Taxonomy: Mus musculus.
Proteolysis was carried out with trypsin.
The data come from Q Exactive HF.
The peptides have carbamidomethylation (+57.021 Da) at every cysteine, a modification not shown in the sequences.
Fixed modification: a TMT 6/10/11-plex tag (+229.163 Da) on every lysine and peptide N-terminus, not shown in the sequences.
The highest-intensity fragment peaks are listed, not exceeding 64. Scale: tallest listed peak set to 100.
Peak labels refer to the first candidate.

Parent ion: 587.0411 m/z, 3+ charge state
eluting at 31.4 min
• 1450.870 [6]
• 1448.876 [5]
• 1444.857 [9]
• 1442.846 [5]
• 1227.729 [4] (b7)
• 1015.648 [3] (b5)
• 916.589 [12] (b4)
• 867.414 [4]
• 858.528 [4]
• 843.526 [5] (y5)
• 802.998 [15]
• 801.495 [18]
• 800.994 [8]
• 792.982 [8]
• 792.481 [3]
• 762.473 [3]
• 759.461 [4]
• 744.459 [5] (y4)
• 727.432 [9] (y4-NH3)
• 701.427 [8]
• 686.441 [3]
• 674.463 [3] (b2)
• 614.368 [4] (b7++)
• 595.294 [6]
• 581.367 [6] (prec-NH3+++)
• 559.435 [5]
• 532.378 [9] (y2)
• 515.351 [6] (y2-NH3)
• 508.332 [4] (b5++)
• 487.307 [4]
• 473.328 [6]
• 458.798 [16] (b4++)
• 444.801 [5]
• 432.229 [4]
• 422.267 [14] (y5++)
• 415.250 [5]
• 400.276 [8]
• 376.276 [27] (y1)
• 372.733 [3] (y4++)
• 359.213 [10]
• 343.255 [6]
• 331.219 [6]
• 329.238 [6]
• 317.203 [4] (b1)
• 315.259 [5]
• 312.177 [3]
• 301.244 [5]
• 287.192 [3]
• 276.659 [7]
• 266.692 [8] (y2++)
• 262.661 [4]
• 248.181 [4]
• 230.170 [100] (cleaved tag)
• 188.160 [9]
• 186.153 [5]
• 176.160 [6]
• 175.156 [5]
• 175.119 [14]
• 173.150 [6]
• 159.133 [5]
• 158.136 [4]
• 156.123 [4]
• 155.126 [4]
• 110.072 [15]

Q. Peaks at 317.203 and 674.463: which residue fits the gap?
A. Gap: 357.260 | Match: lysine (K) with a TMT 6/10/11-plex tag | Residue mass: 357.258

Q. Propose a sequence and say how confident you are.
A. SKLEVPDRK
Estimated confidence: confident

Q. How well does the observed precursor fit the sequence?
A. +2.4 ppm, based on a calculated m/z of 587.0397.

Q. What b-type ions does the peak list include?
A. b1, b2, b4, b5 and b7.

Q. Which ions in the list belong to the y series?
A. y1, y2, y4 and y5.